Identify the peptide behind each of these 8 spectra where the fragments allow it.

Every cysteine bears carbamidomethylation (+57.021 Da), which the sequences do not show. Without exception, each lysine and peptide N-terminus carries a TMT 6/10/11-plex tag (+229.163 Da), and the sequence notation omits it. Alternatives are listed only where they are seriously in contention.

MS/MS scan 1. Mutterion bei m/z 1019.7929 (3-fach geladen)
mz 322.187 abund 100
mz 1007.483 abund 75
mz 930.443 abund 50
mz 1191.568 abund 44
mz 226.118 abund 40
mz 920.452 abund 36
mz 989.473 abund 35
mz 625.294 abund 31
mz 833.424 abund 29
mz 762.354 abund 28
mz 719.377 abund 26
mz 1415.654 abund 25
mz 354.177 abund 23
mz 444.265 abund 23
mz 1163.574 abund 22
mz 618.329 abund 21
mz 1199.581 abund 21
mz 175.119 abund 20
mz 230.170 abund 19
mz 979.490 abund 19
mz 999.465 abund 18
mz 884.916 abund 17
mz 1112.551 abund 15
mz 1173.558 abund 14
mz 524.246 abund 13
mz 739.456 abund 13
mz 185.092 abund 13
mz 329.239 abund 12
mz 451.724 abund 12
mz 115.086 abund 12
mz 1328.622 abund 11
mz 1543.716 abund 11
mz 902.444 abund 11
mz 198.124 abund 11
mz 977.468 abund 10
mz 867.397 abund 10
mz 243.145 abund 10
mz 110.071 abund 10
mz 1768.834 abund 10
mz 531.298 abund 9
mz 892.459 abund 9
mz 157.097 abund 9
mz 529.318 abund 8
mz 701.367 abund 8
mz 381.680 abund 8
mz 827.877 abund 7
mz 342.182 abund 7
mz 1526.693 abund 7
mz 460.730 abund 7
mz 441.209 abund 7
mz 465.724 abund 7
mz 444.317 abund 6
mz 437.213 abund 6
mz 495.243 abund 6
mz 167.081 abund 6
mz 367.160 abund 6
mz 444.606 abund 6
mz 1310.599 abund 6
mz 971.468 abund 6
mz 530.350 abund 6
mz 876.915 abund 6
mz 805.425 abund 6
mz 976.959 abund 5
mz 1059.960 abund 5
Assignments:
m/z 322.19: y2
m/z 1007.48: b8
m/z 930.44: y8
m/z 1191.57: b10
m/z 226.12: internal PQ
m/z 920.45: b7
m/z 989.47: b8-H2O
m/z 625.29: y5
m/z 833.42: b6
m/z 762.35: y6
m/z 719.38: b5
m/z 1415.65: y13-H3PO4
m/z 354.18: internal PQQ
m/z 444.27: b2
m/z 1163.57: a10
m/z 618.33: b4
m/z 1199.58: y11-H3PO4
m/z 175.12: y1
m/z 230.17: tag ion
m/z 979.49: a8
m/z 999.47: y9-H3PO4
m/z 884.92: y16-H3PO4++
m/z 1112.55: y10-H3PO4
m/z 1173.56: b10-H2O
m/z 524.25: y4
m/z 185.09: internal SP
m/z 329.24: b1
m/z 1328.62: y12-H3PO4
m/z 1543.72: y14-H3PO4
m/z 902.44: b7-H2O
m/z 198.12: internal PQ-CO
m/z 977.47: y18-H3PO4++ iso1
m/z 110.07: imm H
m/z 1768.83: y16-H3PO4
m/z 531.30: b3
m/z 892.46: a7
m/z 157.10: internal SP-CO
m/z 701.37: b5-H2O
m/z 381.68: y6++
m/z 441.21: internal SPQQ
m/z 465.72: y8++
m/z 437.21: y3
m/z 167.08: internal SP-H2O
m/z 805.43: a6
m/z 976.96: y18-H3PO4++
Call: VDSSTNSSPSPQQSESLS[+79.9663]PAHTSDFR
Probability: 99%
Precursor error: +0.2 ppm | Matched intensity: 87% | From protein: Bcl7b protein (Bcl7b, A0A9K3Y829) | Measured neutral mass: 3056.357 Da

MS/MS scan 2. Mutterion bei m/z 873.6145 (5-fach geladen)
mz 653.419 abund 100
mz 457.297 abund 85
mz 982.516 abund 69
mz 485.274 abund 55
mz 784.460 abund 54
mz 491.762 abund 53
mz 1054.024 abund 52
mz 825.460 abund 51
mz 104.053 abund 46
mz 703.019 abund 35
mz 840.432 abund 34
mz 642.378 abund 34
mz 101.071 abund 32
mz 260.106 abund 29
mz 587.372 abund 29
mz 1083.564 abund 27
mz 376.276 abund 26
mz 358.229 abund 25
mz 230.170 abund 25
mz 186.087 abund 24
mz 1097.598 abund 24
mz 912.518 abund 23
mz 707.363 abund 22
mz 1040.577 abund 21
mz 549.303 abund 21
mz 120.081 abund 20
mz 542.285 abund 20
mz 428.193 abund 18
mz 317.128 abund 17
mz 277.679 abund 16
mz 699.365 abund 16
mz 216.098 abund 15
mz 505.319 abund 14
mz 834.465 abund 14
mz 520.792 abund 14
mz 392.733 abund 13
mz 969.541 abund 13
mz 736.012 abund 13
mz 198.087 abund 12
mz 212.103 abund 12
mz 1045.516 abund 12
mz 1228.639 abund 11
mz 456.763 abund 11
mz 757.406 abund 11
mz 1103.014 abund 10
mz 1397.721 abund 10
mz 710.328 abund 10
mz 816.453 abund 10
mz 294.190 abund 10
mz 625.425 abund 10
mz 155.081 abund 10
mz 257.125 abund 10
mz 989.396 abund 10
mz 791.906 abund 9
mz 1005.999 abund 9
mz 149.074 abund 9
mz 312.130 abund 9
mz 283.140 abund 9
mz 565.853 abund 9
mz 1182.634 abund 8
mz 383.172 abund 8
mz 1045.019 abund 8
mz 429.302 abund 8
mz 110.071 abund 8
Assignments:
m/z 653.42: b4
m/z 457.30: b2
m/z 982.52: y6
m/z 784.46: b5
m/z 491.76: y6++
m/z 1054.02: y18-H3PO4++
m/z 104.05: imm M
m/z 840.43: y13++
m/z 642.38: y3
m/z 101.07: imm Q
m/z 260.11: internal MQ
m/z 1083.56: y7
m/z 376.28: y1
m/z 358.23: b1
m/z 230.17: tag ion
m/z 186.09: internal QG
m/z 1097.60: b9
m/z 912.52: b6
m/z 1040.58: b8
m/z 120.08: imm F
m/z 542.29: y7++
m/z 317.13: internal MQG
m/z 699.37: y10++
m/z 216.10: internal SQ
m/z 505.32: y2
m/z 969.54: b7
m/z 198.09: internal SQ-H2O
m/z 212.10: internal PGG
m/z 1228.64: b10
m/z 757.41: y4
m/z 1103.01: y18++
m/z 1397.72: y10
m/z 625.43: a4
m/z 155.08: internal PG
m/z 257.13: internal QGA
m/z 791.91: y12++
m/z 283.14: internal QPG
m/z 1182.63: y8
m/z 429.30: a2
m/z 110.07: imm H
Call: QVPVMQGAGMQGASMQGGSQPGGFS[+79.9663]PGQSQVTPQDHEK
Probability: 98%
Precursor error: +3.1 ppm | Matched intensity: 71% | From protein: Cleavage stimulation factor subunit 2 (Cstf2, A0A8J8XR33) | Measured neutral mass: 4363.036 Da

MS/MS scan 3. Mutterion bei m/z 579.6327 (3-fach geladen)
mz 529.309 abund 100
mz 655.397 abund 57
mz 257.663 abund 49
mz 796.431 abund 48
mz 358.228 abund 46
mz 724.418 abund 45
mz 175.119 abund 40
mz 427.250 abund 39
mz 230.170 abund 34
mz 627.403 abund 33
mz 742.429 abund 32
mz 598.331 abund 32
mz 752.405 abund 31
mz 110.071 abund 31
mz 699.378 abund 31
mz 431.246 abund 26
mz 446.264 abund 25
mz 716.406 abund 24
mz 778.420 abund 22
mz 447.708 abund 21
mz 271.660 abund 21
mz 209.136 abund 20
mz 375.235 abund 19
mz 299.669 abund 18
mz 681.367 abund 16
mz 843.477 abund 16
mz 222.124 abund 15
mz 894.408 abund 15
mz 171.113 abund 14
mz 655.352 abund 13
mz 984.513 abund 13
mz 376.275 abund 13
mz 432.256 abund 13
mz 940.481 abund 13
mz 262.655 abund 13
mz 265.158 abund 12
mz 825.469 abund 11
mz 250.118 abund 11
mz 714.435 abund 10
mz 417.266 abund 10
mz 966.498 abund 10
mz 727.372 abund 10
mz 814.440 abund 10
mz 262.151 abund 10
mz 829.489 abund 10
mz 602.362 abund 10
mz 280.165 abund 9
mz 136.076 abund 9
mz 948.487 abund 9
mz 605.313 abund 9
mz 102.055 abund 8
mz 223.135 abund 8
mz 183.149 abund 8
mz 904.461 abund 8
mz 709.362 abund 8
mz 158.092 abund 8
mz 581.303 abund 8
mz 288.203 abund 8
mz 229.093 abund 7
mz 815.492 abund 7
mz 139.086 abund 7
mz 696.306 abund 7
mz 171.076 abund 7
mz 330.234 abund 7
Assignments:
m/z 529.31: y5
m/z 655.40: b4
m/z 796.43: y8-H3PO4
m/z 358.23: b1
m/z 724.42: b5-H2O
m/z 175.12: y1
m/z 427.25: b2-H2O
m/z 230.17: tag ion
m/z 627.40: a4
m/z 742.43: b5
m/z 598.33: y6-H3PO4
m/z 699.38: y7-H3PO4
m/z 447.71: y8++
m/z 375.24: y3
m/z 299.67: y6-H3PO4++
m/z 843.48: b6
m/z 894.41: y8
m/z 984.51: y10-H3PO4
m/z 432.26: y4
m/z 265.16: y5++
m/z 825.47: b6-H2O
m/z 714.44: a5
m/z 417.27: a2
m/z 158.09: y1-NH3
m/z 288.20: y2
m/z 696.31: y6
m/z 330.23: a1
Call: QSPISTPTS[+79.9663]PGSLR
Probability: 99%
Precursor error: +3.1 ppm | Matched intensity: 58% | From protein: Neuronal migration protein doublecortin (Dcx, Q9ESI7) | Measured neutral mass: 1735.876 Da

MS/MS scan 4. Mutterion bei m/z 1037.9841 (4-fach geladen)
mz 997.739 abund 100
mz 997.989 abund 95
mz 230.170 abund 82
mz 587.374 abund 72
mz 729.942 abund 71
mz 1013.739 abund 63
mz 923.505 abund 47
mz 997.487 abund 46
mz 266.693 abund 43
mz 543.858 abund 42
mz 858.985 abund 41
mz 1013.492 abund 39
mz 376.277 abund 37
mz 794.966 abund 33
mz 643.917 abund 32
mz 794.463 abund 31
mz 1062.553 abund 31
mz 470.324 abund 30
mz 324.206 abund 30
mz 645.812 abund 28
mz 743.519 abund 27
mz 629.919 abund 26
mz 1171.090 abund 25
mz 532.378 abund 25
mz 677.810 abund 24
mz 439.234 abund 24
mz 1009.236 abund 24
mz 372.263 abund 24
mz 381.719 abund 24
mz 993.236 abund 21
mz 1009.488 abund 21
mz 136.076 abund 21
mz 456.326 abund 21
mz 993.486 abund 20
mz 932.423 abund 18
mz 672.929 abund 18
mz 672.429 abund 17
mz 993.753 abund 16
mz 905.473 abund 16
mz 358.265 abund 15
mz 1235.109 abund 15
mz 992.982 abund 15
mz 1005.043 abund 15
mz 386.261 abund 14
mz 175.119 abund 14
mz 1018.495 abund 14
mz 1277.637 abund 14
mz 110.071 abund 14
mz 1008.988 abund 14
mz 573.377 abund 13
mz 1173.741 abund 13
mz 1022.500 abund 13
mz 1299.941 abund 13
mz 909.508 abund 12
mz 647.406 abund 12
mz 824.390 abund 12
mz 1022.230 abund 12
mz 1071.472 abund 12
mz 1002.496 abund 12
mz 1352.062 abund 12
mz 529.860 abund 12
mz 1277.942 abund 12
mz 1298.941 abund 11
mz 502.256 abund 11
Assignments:
m/z 230.17: tag ion
m/z 587.37: b7++
m/z 729.94: b10++
m/z 1013.74: prec-H3PO4++++ iso1
m/z 923.51: b13++
m/z 266.69: y2++
m/z 543.86: b6++
m/z 858.99: b12++
m/z 1013.49: prec-H3PO4++++
m/z 376.28: y1
m/z 794.97: b11++ iso1
m/z 643.92: b8++
m/z 794.46: b11++
m/z 1062.55: b15++
m/z 470.32: b5++
m/z 324.21: y3++
m/z 743.52: b3
m/z 532.38: y2
m/z 677.81: y10-H3PO4++
m/z 439.23: y5++
m/z 372.26: b3++
m/z 381.72: y4++
m/z 136.08: imm Y
m/z 672.93: b9++ iso1
m/z 672.43: b9++
m/z 358.27: a2
m/z 1235.11: b18++
m/z 1005.04: b14++
m/z 386.26: b2
m/z 1173.74: b7
m/z 647.41: y3
Call: GVKPVFSIGDEEEYDTDEIDS[+79.9663]SSM[+15.9949]SDDDRK
Probability: 30%
Also possible: GVKPVFSIGDEEEYDTDEIDSS[+79.9663]SM[+15.9949]SDDDRK, 30%; GVKPVFSIGDEEEYDTDEIDSSSM[+15.9949]S[+79.9663]DDDRK, 20%; GVKPVFSIGDEEEYDTDEIDSSS[+79.9663]M[+15.9949]SDDDRK, 20%
Same sequence; the site is what is uncertain.
Measured neutral mass: 4147.907 Da

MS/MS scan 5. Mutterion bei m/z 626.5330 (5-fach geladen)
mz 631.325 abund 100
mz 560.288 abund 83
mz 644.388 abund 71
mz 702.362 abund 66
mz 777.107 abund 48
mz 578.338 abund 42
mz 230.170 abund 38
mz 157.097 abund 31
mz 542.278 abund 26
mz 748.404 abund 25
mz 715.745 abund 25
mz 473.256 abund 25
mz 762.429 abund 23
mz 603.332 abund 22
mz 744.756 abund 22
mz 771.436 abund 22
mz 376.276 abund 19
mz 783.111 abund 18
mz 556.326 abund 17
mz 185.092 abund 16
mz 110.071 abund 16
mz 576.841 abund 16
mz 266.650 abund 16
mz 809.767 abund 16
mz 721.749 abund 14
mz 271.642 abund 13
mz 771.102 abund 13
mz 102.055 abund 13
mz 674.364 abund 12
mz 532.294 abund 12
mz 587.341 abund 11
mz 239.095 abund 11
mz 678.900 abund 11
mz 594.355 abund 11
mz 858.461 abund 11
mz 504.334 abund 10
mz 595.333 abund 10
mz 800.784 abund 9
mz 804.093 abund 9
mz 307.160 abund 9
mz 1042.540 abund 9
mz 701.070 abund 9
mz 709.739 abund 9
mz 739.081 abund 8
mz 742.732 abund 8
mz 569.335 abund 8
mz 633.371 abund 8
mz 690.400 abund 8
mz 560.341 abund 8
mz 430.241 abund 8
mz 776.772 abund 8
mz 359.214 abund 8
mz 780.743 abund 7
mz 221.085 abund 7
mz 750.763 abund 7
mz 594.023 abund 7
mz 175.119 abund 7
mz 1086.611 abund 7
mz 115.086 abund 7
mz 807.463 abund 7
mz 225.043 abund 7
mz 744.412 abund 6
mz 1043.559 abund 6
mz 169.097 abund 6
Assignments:
m/z 631.33: b4
m/z 560.29: b3
m/z 644.39: y7++
m/z 702.36: b5
m/z 230.17: tag ion
m/z 157.10: internal PS-CO
m/z 542.28: b3-H2O
m/z 748.40: y15+++
m/z 473.26: b2
m/z 603.33: a4
m/z 376.28: y1
m/z 185.09: internal PS
m/z 110.07: imm H
m/z 809.77: y17+++
m/z 102.06: imm E
m/z 674.36: a5
m/z 532.29: a3
m/z 678.90: y8-H3PO4++
m/z 504.33: y2
m/z 633.37: y3
m/z 560.34: y5++
m/z 359.21: b1
m/z 744.41: y4-H2O
m/z 169.10: internal AP
Call: ENSAAPSPIRPHSTS[+79.9663]PAKEEQK
Probability: 70%
Also possible: ENSAAPS[+79.9663]PIRPHSTSPAKEEQK, 25%; ENSAAPSPIRPHS[+79.9663]TSPAKEEQK, 5%
Same sequence; the site is what is uncertain.
From protein: Paralemmin-1 (Palm, Q920Q0) | Measured neutral mass: 3127.629 Da

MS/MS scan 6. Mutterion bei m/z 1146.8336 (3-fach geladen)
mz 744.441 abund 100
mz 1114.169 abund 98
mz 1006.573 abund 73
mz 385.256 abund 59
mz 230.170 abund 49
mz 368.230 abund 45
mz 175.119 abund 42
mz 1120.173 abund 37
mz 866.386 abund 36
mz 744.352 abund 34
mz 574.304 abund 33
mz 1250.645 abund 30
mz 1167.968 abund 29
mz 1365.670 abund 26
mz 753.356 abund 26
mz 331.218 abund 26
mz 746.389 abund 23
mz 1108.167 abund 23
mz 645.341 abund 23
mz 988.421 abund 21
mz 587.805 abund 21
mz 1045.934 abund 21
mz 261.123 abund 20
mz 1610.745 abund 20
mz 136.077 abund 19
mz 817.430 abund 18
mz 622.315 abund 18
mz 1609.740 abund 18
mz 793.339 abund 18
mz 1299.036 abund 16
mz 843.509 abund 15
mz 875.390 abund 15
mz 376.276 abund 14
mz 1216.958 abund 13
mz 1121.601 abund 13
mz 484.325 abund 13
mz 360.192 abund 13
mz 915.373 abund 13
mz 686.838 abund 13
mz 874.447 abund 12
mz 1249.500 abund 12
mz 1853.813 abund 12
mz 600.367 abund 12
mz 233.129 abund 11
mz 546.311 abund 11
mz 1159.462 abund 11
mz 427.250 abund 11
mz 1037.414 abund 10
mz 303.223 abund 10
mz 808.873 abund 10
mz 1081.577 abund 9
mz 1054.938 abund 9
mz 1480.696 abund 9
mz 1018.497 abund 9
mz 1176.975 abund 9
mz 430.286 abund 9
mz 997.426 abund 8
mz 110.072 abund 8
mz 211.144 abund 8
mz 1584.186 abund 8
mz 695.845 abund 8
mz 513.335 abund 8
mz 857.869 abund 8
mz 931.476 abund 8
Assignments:
m/z 744.44: y6
m/z 1114.17: prec-H3PO4+++
m/z 1006.57: y8
m/z 385.26: y3
m/z 230.17: tag ion
m/z 368.23: y3-NH3
m/z 175.12: y1
m/z 866.39: b15-H3PO4++
m/z 744.35: b13-H3PO4++
m/z 574.30: b3
m/z 1250.65: y10
m/z 1167.97: b20-H3PO4++
m/z 1365.67: y11
m/z 331.22: b1
m/z 746.39: b5
m/z 645.34: b4
m/z 988.42: b17-H3PO4++
m/z 587.81: b10++
m/z 1045.93: b18-H3PO4++
m/z 261.12: internal PY
m/z 1610.75: y13 iso1
m/z 136.08: imm Y
m/z 817.43: b6
m/z 622.32: b11-H3PO4++
m/z 1609.74: y13
m/z 793.34: b13++
m/z 1299.04: b22-H3PO4++
m/z 843.51: y7
m/z 1216.96: b20++
m/z 1121.60: y9
m/z 484.33: y4
m/z 360.19: internal YVP
m/z 915.37: b15++
m/z 686.84: b12-H3PO4++
m/z 874.45: b7
m/z 1249.50: b21-H3PO4++
m/z 1853.81: y15
m/z 233.13: internal PY-CO
m/z 546.31: a3
m/z 427.25: b2-H2O
m/z 1037.41: b17++
m/z 303.22: a1
m/z 808.87: b14-H3PO4++
m/z 1480.70: y12
m/z 1018.50: b9
m/z 211.14: internal PL
m/z 931.48: b8
Call: TNEATAGGSRS[+79.9663]EDEDEDDEDYVPYVPLR
Probability: 99%
Precursor error: +4.8 ppm | Matched intensity: 84% | From protein: Probable ATP-dependent RNA helicase DDX41 (Ddx41, A6KAR2) | Measured neutral mass: 3437.479 Da

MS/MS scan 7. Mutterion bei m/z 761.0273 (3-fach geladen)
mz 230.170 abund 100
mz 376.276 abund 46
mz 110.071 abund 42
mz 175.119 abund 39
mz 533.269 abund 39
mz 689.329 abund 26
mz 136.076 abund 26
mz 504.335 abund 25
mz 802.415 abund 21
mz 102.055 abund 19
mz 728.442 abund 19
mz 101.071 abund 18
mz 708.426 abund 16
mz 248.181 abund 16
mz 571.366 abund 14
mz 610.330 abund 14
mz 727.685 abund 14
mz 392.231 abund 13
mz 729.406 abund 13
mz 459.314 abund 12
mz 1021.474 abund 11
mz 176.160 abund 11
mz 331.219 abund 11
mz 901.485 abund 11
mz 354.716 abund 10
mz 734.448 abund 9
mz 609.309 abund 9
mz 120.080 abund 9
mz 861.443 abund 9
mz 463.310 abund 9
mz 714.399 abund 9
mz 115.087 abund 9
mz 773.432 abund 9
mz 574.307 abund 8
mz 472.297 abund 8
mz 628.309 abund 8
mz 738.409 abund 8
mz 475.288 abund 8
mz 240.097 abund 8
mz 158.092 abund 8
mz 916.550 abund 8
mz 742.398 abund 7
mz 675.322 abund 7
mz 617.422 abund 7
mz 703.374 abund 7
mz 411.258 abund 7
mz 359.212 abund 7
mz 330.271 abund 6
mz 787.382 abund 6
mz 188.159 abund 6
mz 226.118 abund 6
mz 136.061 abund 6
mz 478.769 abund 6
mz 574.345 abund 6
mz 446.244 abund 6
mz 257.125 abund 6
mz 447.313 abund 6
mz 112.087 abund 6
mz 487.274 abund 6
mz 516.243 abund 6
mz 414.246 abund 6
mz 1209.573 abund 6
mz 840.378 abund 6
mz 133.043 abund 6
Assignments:
m/z 230.17: tag ion
m/z 175.12: y1
m/z 533.27: y5
m/z 1021.47: y10
m/z 331.22: b1
m/z 861.44: y9
m/z 158.09: y1-NH3
m/z 703.37: y7
m/z 112.09: imm R-NH3
m/z 487.27: b3-H3PO4
m/z 516.24: y5-NH3
m/z 840.38: b6-H2O
m/z 133.04: imm C(cam)
Call: TS[+79.9663]SVSSLTSTCTGGIPSSSR
Probability: 35%
Also possible: TSS[+79.9663]VSSLTSTCTGGIPSSSR, 35%; TSSVS[+79.9663]SLTSTCTGGIPSSSR, 15%; TSSVSS[+79.9663]LTSTCTGGIPSSSR, 5%
Same sequence; the site is what is uncertain.
From protein: Nuclear envelope pore membrane protein POM 121 (Pom121, P52591) | Measured neutral mass: 2280.060 Da

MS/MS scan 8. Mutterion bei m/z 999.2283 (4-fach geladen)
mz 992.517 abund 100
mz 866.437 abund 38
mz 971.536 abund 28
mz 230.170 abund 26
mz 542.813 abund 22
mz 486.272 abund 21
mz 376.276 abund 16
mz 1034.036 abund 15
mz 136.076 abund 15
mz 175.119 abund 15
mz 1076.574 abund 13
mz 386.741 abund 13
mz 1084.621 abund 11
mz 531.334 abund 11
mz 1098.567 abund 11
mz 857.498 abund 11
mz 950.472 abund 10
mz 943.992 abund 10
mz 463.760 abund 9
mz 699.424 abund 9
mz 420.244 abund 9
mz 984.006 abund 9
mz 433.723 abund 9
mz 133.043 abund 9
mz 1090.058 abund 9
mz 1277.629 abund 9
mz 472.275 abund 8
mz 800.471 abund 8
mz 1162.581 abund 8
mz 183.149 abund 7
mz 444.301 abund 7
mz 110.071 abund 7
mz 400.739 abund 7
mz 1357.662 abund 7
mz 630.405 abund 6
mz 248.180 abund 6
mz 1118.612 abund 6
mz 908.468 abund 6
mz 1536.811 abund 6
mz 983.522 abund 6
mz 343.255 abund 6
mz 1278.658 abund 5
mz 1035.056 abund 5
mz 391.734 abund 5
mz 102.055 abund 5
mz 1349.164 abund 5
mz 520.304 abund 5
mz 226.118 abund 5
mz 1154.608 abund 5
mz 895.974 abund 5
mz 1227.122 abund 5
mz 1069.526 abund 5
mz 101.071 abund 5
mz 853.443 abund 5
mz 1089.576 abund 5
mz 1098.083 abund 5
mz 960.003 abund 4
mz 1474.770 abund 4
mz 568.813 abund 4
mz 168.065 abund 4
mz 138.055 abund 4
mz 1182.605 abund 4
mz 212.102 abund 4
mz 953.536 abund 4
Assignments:
m/z 992.52: y17++
m/z 866.44: y7
m/z 971.54: b8-H3PO4
m/z 230.17: tag ion
m/z 1034.04: y18-H3PO4++
m/z 136.08: imm Y
m/z 175.12: y1
m/z 1076.57: y9
m/z 1084.62: b9-H3PO4
m/z 531.33: b3
m/z 857.50: b7-H3PO4
m/z 943.99: y16++
m/z 699.42: b5-H3PO4
m/z 984.01: y17-NH3++
m/z 433.72: y7++
m/z 133.04: imm C(cam)
m/z 1277.63: y22-H3PO4++
m/z 800.47: b6-H3PO4
m/z 1162.58: y20-H3PO4++
m/z 444.30: b2
m/z 630.41: b4
m/z 983.52: y17-H2O++
m/z 343.26: b1
m/z 102.06: imm E
m/z 1154.61: a9
m/z 101.07: imm Q
m/z 1182.61: b9
Call: ITSVS[+79.9663]TGNLCTEEQT[+79.9663]PPPRPEAYPIPTQTYTR
Probability: 75%
Also possible: ITSVST[+79.9663]GNLCTEEQT[+79.9663]PPPRPEAYPIPTQTYTR, 10%
Same sequence; the site is what is uncertain.
Measured neutral mass: 3992.884 Da

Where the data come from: Organism: Rattus norvegicus. Proteolysis was carried out with trypsin. Note that the instrument was LTQ Orbitrap Elite.